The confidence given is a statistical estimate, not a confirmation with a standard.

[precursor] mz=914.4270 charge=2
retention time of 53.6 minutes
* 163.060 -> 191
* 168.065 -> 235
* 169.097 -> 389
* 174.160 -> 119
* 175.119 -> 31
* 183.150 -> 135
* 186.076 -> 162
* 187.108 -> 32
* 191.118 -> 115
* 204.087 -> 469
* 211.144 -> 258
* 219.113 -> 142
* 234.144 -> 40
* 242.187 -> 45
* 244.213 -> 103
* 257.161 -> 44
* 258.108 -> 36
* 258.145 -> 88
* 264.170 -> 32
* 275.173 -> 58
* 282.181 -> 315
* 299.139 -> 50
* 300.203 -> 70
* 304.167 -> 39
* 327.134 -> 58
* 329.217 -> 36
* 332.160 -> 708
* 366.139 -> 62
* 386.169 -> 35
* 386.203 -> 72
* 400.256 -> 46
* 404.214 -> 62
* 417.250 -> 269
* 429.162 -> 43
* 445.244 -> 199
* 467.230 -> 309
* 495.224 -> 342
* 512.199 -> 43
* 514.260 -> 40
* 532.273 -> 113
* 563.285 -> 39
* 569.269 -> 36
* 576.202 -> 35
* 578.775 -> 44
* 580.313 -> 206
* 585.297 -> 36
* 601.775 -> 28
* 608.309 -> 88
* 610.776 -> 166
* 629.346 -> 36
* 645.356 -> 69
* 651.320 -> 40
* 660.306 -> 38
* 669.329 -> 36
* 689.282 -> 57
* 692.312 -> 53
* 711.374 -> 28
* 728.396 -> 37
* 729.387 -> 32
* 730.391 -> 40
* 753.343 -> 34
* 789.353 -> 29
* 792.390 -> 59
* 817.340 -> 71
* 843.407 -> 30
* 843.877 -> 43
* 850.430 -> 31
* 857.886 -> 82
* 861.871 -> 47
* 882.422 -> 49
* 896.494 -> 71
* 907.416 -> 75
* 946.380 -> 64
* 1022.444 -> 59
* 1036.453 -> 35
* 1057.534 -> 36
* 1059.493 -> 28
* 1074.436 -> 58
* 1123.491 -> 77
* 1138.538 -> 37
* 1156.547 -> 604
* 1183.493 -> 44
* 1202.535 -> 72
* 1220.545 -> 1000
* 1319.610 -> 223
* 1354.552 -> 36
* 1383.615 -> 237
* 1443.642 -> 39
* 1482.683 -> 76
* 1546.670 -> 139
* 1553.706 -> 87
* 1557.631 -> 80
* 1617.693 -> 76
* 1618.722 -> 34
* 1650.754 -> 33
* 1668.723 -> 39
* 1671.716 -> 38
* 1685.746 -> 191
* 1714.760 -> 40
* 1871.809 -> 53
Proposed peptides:
1. IPAYYPTDDM(ox)IQEQK	0.99
Elemental formula: C81H122N18O28S | Error: -0.1 ppm | Bonds covered: 13 of 14 | Protein: Large ribosomal subunit protein eL6 (EHI_067520, C4M9F8) | Location: 17-31
Fragment matches:
a2+	183.150
b2+	211.144
y2-H2O+	257.161
y2-NH3+	258.145
b3-H2O+	264.170
y2+	275.173
b3+	282.181
int PAY	332.160
int QEQ	386.169
y3-H2O+	386.203
y3+	404.214
a4+	417.250
int PTDD	429.162
b4+	445.244
int PAYY	495.224
y4-H2O+	514.260
y4+	532.273
y10-CH4SO++	578.775
a5+	580.313
y10-H2O++	601.775
b5+	608.309
y10++	610.776
y5+	645.356
y11-CH4SO++	660.306
int PTDDM(ox)I	689.282
y11++	692.312
y6-CH4SO+	728.396
y6+	792.390
y14++	857.886
precursor-CH4SO++	882.422
y7+	907.416
y8+	1022.444
b9+	1036.453
y9-CH4SO+	1059.493
y9+	1123.491
y10-CH4SO+	1156.547
b10+	1183.493
y10-H2O+	1202.535
y10+	1220.545
y11-CH4SO+	1319.610
y11+	1383.615
y12-CH4SO+	1482.683
y12+	1546.670
y13-CH4SO+	1553.706
y14-CH4SO+	1650.754
y14+	1714.760

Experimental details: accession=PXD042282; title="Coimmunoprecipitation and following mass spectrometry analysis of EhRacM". The sample material stems from Entamoeba histolytica HM-1:IMSS. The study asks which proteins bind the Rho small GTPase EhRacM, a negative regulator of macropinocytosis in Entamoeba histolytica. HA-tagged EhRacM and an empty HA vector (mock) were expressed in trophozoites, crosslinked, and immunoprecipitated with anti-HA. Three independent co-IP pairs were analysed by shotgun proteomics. Sample details: strain: HM-1:IMSS; material: trophozoites; genotype: HA-EhRacM overexpression; treatment: DSP crosslinking; medium: BIS medium; extract: anti-HA co-immunoprecipitation eluate. The proteins were cleaved with trypsin. Source instrument: Orbitrap Fusion Lumos.